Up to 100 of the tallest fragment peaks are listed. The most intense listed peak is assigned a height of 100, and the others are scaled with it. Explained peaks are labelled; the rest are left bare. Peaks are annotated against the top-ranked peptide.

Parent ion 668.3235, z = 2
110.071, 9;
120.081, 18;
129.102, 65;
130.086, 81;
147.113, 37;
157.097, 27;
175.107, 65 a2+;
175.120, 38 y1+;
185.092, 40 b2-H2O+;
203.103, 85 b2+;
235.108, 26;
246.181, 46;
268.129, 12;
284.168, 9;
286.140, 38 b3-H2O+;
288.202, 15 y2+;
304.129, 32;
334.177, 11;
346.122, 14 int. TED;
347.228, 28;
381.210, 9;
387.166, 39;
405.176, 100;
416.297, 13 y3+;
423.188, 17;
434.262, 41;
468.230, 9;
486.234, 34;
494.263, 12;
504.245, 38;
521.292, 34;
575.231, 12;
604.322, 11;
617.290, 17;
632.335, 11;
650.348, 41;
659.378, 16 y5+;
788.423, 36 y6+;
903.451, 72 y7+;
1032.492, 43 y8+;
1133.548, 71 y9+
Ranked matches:
#1 TTTEDENEKLR: very high
Elemental formula: C53H90N16O24
Error: +0.8 ppm
Protein match: Microtubule cross-linking factor 3 (Mtcl3, Q6NZL0)
Position in protein: 461-471
Species: Mus musculus
Observed mass: 1334.632 Da
Order taken from the database: N7-E8

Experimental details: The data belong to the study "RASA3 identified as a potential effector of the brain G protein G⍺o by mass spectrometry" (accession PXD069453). Material from Mus musculus was analysed. Peptides were produced with trypsin as the protease. Source instrument: Q Exactive Plus.